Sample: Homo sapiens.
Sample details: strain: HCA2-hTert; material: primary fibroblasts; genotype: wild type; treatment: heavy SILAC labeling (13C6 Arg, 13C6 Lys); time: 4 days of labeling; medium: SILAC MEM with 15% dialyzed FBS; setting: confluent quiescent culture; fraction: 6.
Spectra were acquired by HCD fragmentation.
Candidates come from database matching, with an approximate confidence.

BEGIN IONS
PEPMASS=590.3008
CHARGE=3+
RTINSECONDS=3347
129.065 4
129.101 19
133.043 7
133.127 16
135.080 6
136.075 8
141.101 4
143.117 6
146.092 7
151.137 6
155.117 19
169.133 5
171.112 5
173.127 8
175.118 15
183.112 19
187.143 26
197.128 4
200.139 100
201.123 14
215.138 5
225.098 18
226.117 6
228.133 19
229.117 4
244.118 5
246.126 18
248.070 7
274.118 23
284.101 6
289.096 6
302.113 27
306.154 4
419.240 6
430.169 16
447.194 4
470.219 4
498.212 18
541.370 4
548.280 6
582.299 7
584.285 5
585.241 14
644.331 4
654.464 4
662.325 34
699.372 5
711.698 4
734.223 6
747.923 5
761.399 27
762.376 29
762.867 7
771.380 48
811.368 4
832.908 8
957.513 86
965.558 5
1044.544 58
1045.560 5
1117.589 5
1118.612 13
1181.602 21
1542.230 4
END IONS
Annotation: 133.043: imm C(cam), 169.133: int PV-CO, 173.127: int LS-CO, 175.118: y_1, 183.112: int LS-H2O, 197.128: int PV, 200.139: a_2, 201.123: int LS, 225.098: int HS, 228.133: b_2, 246.126: int C[Carbamidomethyl]I-CO, 248.070: int SC[Carbamidomethyl], 274.118: int C[Carbamidomethyl]I, 306.154: y_2, 419.240: y_3, 498.212: int SC[Carbamidomethyl]IH, 548.280: y_4, 582.299: y_10-H2O++, 662.325: y_5, 761.399: y_6, 762.376: y_13-H2O++, 762.867: y_13-NH3++, 771.380: y_13++, 957.513: y_8, 1044.544: y_9, 1181.602: y_10
Peptide: NLSC[Carbamidomethyl]IHSPVVNELMR (very strong)
PTMs: carbamidomethylation on C4
Calculated monoisotopic mass: 1767.8760 Da
Mass error: +2.6 ppm
Intensity explained: 67%
Cleavages seen: 10 of 14
Observed mass: 1767.881 Da
Residues the ladder does not order: N1-L2, S3-I5, P8-V9